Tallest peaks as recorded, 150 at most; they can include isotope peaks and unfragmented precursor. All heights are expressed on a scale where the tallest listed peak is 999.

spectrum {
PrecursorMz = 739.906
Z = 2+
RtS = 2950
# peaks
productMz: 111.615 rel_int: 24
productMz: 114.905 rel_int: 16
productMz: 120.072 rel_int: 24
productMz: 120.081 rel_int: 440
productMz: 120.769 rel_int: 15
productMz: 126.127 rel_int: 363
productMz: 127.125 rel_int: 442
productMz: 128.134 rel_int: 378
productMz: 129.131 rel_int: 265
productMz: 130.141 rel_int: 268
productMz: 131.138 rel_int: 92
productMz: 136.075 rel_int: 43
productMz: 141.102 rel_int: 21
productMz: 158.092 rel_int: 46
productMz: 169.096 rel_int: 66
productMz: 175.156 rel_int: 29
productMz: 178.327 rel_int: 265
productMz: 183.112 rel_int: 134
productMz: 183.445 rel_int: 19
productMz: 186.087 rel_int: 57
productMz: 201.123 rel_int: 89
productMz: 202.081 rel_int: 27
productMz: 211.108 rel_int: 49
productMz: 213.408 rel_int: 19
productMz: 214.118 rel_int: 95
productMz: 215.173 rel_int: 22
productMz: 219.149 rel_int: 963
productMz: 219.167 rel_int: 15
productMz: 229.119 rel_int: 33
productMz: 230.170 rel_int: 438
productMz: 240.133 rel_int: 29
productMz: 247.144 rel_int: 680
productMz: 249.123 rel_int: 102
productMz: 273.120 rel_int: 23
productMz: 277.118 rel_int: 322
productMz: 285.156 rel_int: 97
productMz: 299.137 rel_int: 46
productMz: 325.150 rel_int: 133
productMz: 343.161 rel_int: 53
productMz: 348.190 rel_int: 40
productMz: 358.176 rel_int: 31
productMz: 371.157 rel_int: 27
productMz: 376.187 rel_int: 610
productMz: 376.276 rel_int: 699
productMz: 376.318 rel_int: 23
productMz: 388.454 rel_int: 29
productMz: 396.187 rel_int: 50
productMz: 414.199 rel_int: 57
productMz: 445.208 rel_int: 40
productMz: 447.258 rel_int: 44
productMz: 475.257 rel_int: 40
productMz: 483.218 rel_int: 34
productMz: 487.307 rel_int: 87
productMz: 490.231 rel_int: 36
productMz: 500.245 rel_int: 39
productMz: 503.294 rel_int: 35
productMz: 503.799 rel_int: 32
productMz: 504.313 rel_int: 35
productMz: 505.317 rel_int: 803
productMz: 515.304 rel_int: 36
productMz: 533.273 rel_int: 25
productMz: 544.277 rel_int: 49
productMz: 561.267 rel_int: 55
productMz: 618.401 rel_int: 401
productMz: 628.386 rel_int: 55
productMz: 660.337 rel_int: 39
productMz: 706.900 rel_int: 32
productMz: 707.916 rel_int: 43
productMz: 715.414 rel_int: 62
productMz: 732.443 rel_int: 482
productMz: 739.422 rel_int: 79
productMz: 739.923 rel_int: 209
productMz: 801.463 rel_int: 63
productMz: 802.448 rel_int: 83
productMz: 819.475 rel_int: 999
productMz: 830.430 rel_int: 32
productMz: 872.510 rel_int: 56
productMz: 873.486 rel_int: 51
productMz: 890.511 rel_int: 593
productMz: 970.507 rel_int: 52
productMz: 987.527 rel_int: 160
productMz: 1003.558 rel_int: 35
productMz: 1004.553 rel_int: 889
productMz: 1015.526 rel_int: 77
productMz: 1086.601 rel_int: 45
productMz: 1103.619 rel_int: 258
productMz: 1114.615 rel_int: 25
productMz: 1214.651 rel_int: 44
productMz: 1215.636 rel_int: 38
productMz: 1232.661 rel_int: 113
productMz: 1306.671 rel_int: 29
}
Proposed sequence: VFEVNASNLEK(tmt)
Assignment confidence: 99%
Alternative assignments: none
Modifications: a TMT 6/10/11-plex tag on K11; Chemical formula: C63[13C]4H108N15[15N]O21; Matched intensity: 86%; Bond coverage: 9 of 10; Taxon: Homo sapiens; Neutral mass: 1477.797 Da
Interpreted peaks:
- 120.081: F immonium
- 126.127: reporter ion
- 127.125: reporter ion
- 128.134: reporter ion
- 129.131: reporter ion
- 130.141: reporter ion
- 131.138: reporter ion
- 158.092: int NA-CO
- 186.087: int NA
- 201.123: int EV-CO
- 202.081: int SN
- 211.108: int EV-H2O
- 214.118: int VN
- 219.149: a2
- 229.119: int EV
- 230.170: whole tag
- 247.144: b2
- 249.123: int FE-CO
- 273.120: int NAS
- 277.118: int FE
- 285.156: int VNA
- 325.150: int EVN-H2O
- 343.161: int EVN
- 348.190: a3
- 358.176: b3-H2O
- 376.187: b3
- 376.276: y1
- 414.199: int EVNA
- 447.258: a4
- 475.257: b4
- 487.307: y2-H2O
- 490.231: int FEVN
- 505.317: y2
- 618.401: y3
- 660.337: b6
- 715.414: y4-NH3
- 732.443: y4
- 801.463: y5-H2O
- 802.448: y5-NH3
- 819.475: y5
- 872.510: y6-H2O
- 873.486: y6-NH3
- 890.511: y6
- 987.527: y7-NH3
- 1004.553: y7
- 1086.601: y8-NH3
- 1103.619: y8
- 1214.651: y9-H2O
- 1215.636: y9-NH3
- 1232.661: y9

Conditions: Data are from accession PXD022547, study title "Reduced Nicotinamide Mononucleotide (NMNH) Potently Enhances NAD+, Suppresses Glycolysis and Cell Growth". In terms of species, the sample is from Homo sapiens. Digestion was done with trypsin. Peptides were fragmented with HCD and the spectra were recorded on Orbitrap Fusion Lumos.